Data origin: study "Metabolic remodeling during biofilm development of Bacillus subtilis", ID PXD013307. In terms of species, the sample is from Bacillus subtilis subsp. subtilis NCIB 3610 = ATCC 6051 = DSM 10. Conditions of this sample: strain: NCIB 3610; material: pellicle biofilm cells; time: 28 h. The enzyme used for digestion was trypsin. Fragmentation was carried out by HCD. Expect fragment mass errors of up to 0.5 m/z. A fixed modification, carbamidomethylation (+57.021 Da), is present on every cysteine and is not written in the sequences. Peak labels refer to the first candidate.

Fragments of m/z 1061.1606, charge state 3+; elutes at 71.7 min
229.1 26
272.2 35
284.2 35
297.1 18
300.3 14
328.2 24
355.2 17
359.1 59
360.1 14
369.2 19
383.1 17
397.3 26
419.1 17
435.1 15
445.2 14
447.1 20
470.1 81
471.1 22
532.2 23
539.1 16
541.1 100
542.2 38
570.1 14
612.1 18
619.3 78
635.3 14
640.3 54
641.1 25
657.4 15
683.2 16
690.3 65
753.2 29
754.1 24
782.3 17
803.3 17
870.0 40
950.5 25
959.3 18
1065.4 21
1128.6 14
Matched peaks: y2 = 272.2 | y3 = 435.1 | y5 = 635.3 | y6 = 782.3 | y10^2 = 619.3 | b3 = 355.2 | b4 = 470.1 | b5 = 541.1 | b6 = 640.3 | b7 = 753.2 | b4 iso1 = 471.1 | b5 iso1 = 542.2 | b6 iso1 = 641.1
Possible identities: {"[-17.0265]-QENDAVIMSIFVNPAQFGPNEDFEAYPR": "strong, 90%"}
Modified residues: cyclisation to pyroglutamate on the N-terminus
Chemical formula: C143H205N35O46S
Calculated mass: 3180.4499 Da
Cleavages seen: 10 of 27
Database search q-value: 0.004
Protein match: Pantothenate synthetase (panC, P52998)
Position in protein: 46-73
Taxon: Bacillus subtilis
Observed mass: 3180.460 Da
Stretches of unproven order: Q1-N3, M8-G18, P19-D22, E24-A25, P27-R28